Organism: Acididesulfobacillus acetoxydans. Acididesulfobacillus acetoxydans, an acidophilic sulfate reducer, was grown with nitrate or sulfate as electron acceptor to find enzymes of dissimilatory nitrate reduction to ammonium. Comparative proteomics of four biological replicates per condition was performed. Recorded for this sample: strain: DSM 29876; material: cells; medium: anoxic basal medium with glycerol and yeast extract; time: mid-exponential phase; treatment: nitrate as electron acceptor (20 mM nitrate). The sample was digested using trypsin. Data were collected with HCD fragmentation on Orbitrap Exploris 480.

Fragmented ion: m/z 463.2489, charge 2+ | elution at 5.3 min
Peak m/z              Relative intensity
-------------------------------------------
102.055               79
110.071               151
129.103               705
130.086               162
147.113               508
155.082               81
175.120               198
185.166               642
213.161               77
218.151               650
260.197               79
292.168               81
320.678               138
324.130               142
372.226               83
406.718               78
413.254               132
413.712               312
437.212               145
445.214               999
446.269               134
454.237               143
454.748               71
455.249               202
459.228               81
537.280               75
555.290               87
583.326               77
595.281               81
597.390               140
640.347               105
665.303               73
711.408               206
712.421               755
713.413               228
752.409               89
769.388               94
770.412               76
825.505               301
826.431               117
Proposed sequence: VGEGHSLAR (prob. 99%)
Modified residues: none
Formula: C38H64N14O13
Calculated monoisotopic mass: 924.4777 Da
Protein: Alpha,alpha-trehalose-phosphate synthase [UDP-forming] A (DEACI_1038, A0A8S0Y270)
Order taken from the database: S6-A8
Fragment assignments: {"y1": 175.120, "y4": 446.269, "y5": 583.326, "y5++": 292.168, "y6": 640.347, "y6++": 320.678, "y7": 769.388, "y8++": 413.712, "a2": 129.103, "prec-H2O++": 454.237, "internal EGH": 324.130, "E immonium": 102.055, "H immonium": 110.071}